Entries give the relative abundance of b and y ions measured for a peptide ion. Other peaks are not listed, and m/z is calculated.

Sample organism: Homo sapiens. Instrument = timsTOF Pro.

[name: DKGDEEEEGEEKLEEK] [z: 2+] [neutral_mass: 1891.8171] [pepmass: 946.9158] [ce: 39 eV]
mz	height	label
276.16	100.0	y2
301.15	24.5	b3
416.18	58.5	b4
518.28	23.6	y4
646.38	46.2	y5
674.26	39.6	b6
775.42	22.6	y6
803.31	18.9	b7
932.35	33.0	b8
961.48	32.1	y8
1090.53	41.5	y9
1348.61	9.4	y11
1375.55	21.7	b12
//

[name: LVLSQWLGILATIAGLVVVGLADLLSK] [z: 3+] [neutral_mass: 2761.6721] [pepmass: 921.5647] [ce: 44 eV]
mz	height	label
213.16	30.6	b2
234.14	29.7	y2
326.24	56.2	b3
347.23	24.2	y3
413.28	17.8	b4
458.28	11.0	y9(2+)
460.31	45.2	y4
507.81	16.9	y10(2+)
541.33	22.4	b5
575.34	29.2	y5
646.38	39.7	y6
727.41	18.3	b6
759.46	32.0	y7
816.48	100.0	y8
840.50	20.5	b7
897.52	21.9	b8
915.55	31.1	y9
1010.60	36.1	b9
1014.62	53.4	y10
1113.69	20.5	y11
1123.69	4.6	b10
1194.72	16.0	b11
1226.77	5.0	y12
1283.79	11.9	y13
1354.83	12.3	y14
//

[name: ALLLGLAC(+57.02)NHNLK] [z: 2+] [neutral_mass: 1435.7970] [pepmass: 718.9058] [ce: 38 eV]
mz	height	label
260.20	28.4	y2
298.21	100.0	b3
374.24	25.6	y3
411.30	14.4	b4
468.32	25.1	b5
511.30	18.6	y4
581.40	27.0	b6
625.34	29.8	y5
652.44	5.6	b7
785.37	35.4	y6
812.47	14.4	b8
856.41	42.3	y7
969.49	6.0	y8
1026.51	9.3	y9
1139.60	70.7	y10
1252.68	5.1	y11
1290.70	16.7	b12
//

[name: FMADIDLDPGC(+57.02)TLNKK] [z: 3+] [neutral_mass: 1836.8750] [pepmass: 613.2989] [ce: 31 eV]
mz	height	label
279.12	45.2	b2
350.15	41.4	b3
389.25	53.9	y3
459.25	79.8	y8(2+)
465.18	34.6	b4
502.33	44.2	y4
516.76	30.8	y9(2+)
573.30	43.3	y10(2+)
578.26	30.8	b5
603.38	49.0	y5
630.82	9.6	y11(2+)
687.36	41.4	y12(2+)
693.29	28.9	b6
744.87	25.0	y13(2+)
763.41	34.6	y6
780.39	26.0	y14(2+)
820.43	31.7	y7
845.91	33.6	y15(2+)
917.49	100.0	y8
921.40	20.2	b8
1032.51	35.6	y9
1145.60	9.6	y10
1260.63	23.1	y11
//

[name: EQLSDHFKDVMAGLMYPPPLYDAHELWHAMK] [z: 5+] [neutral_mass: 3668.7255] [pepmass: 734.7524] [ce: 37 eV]
mz	height	label
278.15	32.5	y2
349.19	23.0	y3
371.19	15.9	b3
486.25	44.4	y4
526.26	7.9	y8(2+)
561.78	58.7	y9(2+)
600.29	85.7	b10(2+)
619.29	27.8	y10(2+)
665.81	38.1	b11(2+)
672.33	19.8	y5
700.82	45.2	y11(2+)
701.33	46.8	b12(2+)
710.31	36.5	b6
729.84	49.2	b13(2+)
757.37	30.2	y12(2+)
785.41	20.6	y6
786.38	54.0	b14(2+)
805.89	42.8	y13(2+)
851.90	44.4	b15(2+)
854.42	100.0	y14(2+)
857.38	34.1	b7
902.95	62.7	y15(2+)
914.46	18.2	y7
933.43	70.7	b16(2+)
985.47	41.3	b8
1100.50	31.7	b9
1122.55	19.0	y9
1135.55	8.7	b20(2+)
1237.58	38.9	y10
1499.71	26.2	b26(2+)
//

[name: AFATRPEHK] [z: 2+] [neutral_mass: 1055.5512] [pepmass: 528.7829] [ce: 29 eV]
mz	height	label
284.17	50.6	y2
510.27	32.6	y4
547.30	64.1	b5
644.35	31.5	b6
666.37	38.2	y5
767.42	29.2	y6
773.39	67.4	b7
838.45	100.0	y7
910.45	27.0	b8
985.52	62.9	y8
//

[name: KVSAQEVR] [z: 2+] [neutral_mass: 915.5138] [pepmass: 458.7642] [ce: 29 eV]
mz	height	label
228.17	31.5	b2
274.19	61.9	y2
315.20	21.3	b3
386.24	20.8	b4
403.23	23.9	y3
514.30	25.4	b5
531.29	55.9	y4
602.33	33.5	y5
643.34	32.0	b6
689.36	100.0	y6
742.41	18.3	b7
788.43	34.5	y7
//

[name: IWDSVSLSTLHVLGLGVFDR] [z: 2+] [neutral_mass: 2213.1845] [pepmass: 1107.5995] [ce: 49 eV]
mz	height	label
415.20	14.1	b3
437.21	88.7	y3
502.23	47.9	b4
593.30	52.1	y5
601.30	66.2	b5
688.33	67.6	b6
706.39	59.1	y6
763.41	97.2	y7
876.49	91.6	y8
975.56	54.9	y9
1112.62	81.7	y10
1239.64	15.5	b11
1413.78	56.3	y13
1451.79	19.7	b13
1613.90	100.0	y15
//